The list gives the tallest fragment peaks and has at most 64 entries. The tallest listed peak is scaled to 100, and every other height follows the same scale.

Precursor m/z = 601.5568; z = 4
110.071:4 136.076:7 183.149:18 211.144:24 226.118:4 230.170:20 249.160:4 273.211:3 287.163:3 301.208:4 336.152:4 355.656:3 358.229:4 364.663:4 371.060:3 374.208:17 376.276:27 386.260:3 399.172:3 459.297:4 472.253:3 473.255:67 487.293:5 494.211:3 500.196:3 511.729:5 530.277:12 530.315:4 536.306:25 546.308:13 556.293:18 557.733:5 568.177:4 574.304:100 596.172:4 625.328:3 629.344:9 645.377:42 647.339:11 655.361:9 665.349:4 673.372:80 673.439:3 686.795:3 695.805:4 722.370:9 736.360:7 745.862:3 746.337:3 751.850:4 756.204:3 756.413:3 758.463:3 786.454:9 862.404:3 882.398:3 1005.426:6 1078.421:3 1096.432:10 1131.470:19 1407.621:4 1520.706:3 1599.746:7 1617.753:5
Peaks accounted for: none
Putative peptide: no reliable match

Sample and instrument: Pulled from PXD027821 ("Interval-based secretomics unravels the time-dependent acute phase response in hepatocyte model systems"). The sample analysed here came from Homo sapiens. Secretomes dried, processed by SP3, digested with trypsin/LysC, TMT-labelled, pooled, high-pH reversed-phase fractionated into 8 fractions; nanoLC C18 50 cm, DDA on Q Exactive Plus or Orbitrap Fusion Lumos. Enzymatic digestion was performed using trypsin.